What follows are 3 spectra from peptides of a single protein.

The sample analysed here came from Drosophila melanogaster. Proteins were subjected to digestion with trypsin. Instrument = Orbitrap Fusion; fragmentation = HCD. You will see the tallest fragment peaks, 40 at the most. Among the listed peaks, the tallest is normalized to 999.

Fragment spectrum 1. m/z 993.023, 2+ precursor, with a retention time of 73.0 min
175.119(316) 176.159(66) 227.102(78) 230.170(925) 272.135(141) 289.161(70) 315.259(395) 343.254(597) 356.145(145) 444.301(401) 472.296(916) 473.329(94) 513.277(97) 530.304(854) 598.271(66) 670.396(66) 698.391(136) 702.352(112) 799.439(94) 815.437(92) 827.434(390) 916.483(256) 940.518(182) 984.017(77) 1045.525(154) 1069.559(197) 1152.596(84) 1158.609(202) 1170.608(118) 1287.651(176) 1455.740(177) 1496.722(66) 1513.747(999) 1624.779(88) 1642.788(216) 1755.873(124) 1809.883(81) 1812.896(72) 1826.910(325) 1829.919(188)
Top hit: (tmt)-LEPEEIETLGDQINR [99%]
Fragment annotation: 1513.747 y13+ | 230.170 intact tag | 472.296 b2+ | 530.304 y4+ | 343.254 b1+ | 444.301 a2+ | 315.259 a1+ | 827.434 b5+ | 175.119 y1+ | 916.483 y8+ | 1642.788 y14+ | 1158.609 y10+ | 1069.559 b7+ | 940.518 b6+ | 1455.740 b11+ | 1287.651 y11+ | 1045.525 y9+ | 356.145 internal EPE | 272.135 y2-NH3+ | 698.391 b4+ | 1170.608 b8+ | 702.352 y6+ | 513.277 y4-NH3+ | 799.439 a5+ | 815.437 y7+ | 1624.779 y14-H2O+ | 1152.596 b8-H2O+ | 227.102 internal EP | 984.017 parent-H2O++ | 289.161 y2+ | 1496.722 y13-NH3+ | 670.396 a4+ | 598.271 internal PEEIE

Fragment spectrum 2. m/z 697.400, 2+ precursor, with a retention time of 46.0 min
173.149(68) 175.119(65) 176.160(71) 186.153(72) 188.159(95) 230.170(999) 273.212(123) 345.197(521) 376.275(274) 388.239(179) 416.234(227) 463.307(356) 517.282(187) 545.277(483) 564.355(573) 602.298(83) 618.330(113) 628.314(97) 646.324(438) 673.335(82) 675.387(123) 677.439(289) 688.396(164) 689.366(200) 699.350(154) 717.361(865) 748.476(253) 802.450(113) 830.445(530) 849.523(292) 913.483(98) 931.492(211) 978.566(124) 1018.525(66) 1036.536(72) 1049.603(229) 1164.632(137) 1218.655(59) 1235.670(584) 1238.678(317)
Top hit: (tmt)-DAETAITSK(tmt) [99%]
Fragment annotation: 230.170 intact tag | 717.361 b5+ | 564.355 y3+ | 830.445 b6+ | 345.197 b1+ | 545.277 b3+ | 646.324 b4+ | 463.307 y2+ | 849.523 y6+ | 677.439 y4+ | 376.275 y1+ | 748.476 y5+ | 1049.603 y8+ | 416.234 b2+ | 931.492 b7+ | 689.366 a5+ | 517.282 a3+ | 388.239 a2+ | 688.396 parent-H2O++ | 699.350 b5-H2O+ | 978.566 y7+ | 618.330 a4+ | 802.450 a6+ | 913.483 b7-H2O+ | 628.314 b4-H2O+ | 1018.525 b8+

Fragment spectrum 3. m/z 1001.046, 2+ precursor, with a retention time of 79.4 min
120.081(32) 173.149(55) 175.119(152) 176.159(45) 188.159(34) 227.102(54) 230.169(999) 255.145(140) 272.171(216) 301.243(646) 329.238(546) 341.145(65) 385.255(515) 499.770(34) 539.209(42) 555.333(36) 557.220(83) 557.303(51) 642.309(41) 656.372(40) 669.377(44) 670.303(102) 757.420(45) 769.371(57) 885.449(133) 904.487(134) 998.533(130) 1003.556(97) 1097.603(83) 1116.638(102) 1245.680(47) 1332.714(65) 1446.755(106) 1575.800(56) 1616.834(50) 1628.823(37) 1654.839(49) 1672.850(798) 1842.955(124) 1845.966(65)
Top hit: (tmt)-VPENSELVFTVGDIPR [99%]
Fragment annotation: 230.169 intact tag | 1672.850 y15+ | 301.243 a1+ | 329.238 b1+ | 385.255 y3+ | 272.171 y2+ | 175.119 y1+ | 255.145 y2-NH3+ | 904.487 y8+ | 885.449 b6+ | 998.533 b7+ | 1446.755 y13+ | 1116.638 y10+ | 670.303 internal PENSEL | 1003.556 y9+ | 1097.603 b8+ | 557.220 internal PENSE | 1332.714 y12+ | 341.145 internal PEN | 1575.800 y14+ | 227.102 internal PE | 557.303 y5+ | 1616.834 b13+ | 1654.839 y15-H2O+ | 1245.680 y11+ | 757.420 y7+ | 669.377 b4+ | 656.372 y6+ | 555.333 b3+ | 120.081 imm(F)

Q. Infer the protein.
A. Laminin subunit beta-1 (LanB1, P11046).